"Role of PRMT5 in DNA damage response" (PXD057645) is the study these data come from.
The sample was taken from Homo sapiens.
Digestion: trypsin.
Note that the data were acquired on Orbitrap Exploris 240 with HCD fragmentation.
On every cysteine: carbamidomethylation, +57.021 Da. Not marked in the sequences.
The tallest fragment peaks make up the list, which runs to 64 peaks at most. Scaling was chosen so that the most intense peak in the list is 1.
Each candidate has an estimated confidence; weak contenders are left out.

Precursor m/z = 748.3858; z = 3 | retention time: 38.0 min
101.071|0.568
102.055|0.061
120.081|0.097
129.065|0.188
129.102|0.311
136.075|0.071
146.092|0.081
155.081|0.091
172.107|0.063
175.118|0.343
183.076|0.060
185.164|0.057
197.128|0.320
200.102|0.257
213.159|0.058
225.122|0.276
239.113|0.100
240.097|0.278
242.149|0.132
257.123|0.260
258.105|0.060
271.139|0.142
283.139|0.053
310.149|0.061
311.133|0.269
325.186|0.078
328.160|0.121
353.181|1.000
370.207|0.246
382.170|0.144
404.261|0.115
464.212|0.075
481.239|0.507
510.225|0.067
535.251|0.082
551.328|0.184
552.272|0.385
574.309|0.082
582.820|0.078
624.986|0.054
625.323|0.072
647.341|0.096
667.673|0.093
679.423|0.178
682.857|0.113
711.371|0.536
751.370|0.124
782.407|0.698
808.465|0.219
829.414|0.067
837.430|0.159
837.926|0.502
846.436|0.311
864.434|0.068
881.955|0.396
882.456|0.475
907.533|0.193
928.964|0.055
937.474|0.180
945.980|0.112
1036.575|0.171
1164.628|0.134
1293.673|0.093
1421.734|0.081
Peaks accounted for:
y1 175.118
y3 404.261
y4 551.328
y5 679.423
y6 808.465
y7 907.533
y8 1036.575
y9 1164.628
y9^2 582.820
y10 1293.673
y10^2 647.341
y11^2 682.857
y12 1421.734
y12^2 711.371
y14^2 782.407
y15^2 846.436
y16^2 881.955
y17^2 945.980
b2 225.122
b3 353.181
b4 481.239
b5 552.272
b7 751.370
y9-NH3^2 574.309
y15-H2O^2 837.430
y15-NH3^2 837.926
y17-NH3^2 937.474
b4-NH3 464.212
b5-NH3 535.251
a2 197.128
a3 325.186
internal-AG 129.065
internal-QA-CO 172.107
internal-QA 200.102
internal-EQ-H2O 240.097
internal-LQ 242.149
internal-QQ 257.123
internal-EQ 258.105
internal-AQA 271.139
internal-QQA 328.160
internal-LQQ 370.207
Imm-Q 101.071
Imm-E 102.055
Imm-F 120.081
y16^2 13C 882.456
Assignment: [Gln->pyro-Glu]-QLQQAQAAGAEQEVEKFTKR
Reliability: 0.99
Modified residues: cyclisation to pyroglutamate on the N-terminus | Molecular formula: C96H155N29O33 | Precursor mass error: +0.6 ppm | Cleavages seen: 17 of 19 | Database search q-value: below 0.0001 | From protein: Flap endonuclease 1 (FEN1, P39748) | Position in protein: 110-129 | Protein's organism: Homo sapiens | Residues whose order the peaks leave open: Q1-L2, T18-K19